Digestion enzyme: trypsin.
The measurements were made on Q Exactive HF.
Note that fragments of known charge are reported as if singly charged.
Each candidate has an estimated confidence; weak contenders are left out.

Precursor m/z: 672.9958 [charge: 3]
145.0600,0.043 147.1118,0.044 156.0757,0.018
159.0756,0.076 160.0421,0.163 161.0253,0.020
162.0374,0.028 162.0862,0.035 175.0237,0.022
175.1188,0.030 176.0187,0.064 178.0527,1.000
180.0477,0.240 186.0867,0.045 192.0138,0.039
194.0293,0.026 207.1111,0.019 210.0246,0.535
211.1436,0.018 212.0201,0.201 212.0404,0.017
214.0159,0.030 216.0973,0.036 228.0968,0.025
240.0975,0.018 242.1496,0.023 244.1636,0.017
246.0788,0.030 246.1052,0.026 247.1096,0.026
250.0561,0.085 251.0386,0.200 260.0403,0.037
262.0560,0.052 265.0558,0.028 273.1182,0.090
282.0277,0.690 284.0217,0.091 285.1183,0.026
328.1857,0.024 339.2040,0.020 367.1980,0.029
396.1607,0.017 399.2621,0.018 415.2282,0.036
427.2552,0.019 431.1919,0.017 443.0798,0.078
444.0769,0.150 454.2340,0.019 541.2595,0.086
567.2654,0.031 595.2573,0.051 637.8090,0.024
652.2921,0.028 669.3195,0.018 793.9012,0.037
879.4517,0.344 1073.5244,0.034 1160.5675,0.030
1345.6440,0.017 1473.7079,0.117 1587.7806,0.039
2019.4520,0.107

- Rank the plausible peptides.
  SASGQLGAANSGHPLQSSGYK
Match probability: 99%

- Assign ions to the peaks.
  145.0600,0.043 [?] 147.1118,0.044 [y1] 156.0757,0.018 [?]
159.0756,0.076 [b2] 160.0421,0.163 [?] 161.0253,0.020 [?]
162.0374,0.028 [?] 162.0862,0.035 [?] 175.0237,0.022 [?]
175.1188,0.030 [?] 176.0187,0.064 [?] 178.0527,1.000 [?]
180.0477,0.240 [?] 186.0867,0.045 [?] 192.0138,0.039 [?]
194.0293,0.026 [?] 207.1111,0.019 [?] 210.0246,0.535 [?]
211.1436,0.018 [?] 212.0201,0.201 [?] 212.0404,0.017 [?]
214.0159,0.030 [?] 216.0973,0.036 [?] 228.0968,0.025 [b3-H2O]
240.0975,0.018 [?] 242.1496,0.023 [?] 244.1636,0.017 [?]
246.0788,0.030 [?] 246.1052,0.026 [b3] 247.1096,0.026 [?]
250.0561,0.085 [?] 251.0386,0.200 [?] 260.0403,0.037 [?]
262.0560,0.052 [?] 265.0558,0.028 [?] 273.1182,0.090 [?]
282.0277,0.690 [?] 284.0217,0.091 [?] 285.1183,0.026 [b4-H2O]
328.1857,0.024 [?] 339.2040,0.020 [?] 367.1980,0.029 [y3]
396.1607,0.017 [?] 399.2621,0.018 [?] 415.2282,0.036 [?]
427.2552,0.019 [?] 431.1919,0.017 [b5] 443.0798,0.078 [?]
444.0769,0.150 [?] 454.2340,0.019 [y4] 541.2595,0.086 [y5]
567.2654,0.031 [?] 595.2573,0.051 [?] 637.8090,0.024 [y12^2]
652.2921,0.028 [y6-NH3] 669.3195,0.018 [y6] 793.9012,0.037 [y16^2]
879.4517,0.344 [y8] 1073.5244,0.034 [y10] 1160.5675,0.030 [y11]
1345.6440,0.017 [y13] 1473.7079,0.117 [y15] 1587.7806,0.039 [?]
2019.4520,0.107 [?]

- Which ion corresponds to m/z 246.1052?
  It is b3 at m/z 246.1052: the first 3 residues (SAS), charge 1+.

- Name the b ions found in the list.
  b2, b3 and b5.

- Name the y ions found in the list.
  y1, y3, y4, y5, y6, y8, y10, y11, y12, y13, y15 and y16.

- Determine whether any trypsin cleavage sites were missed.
  The peptide contains none.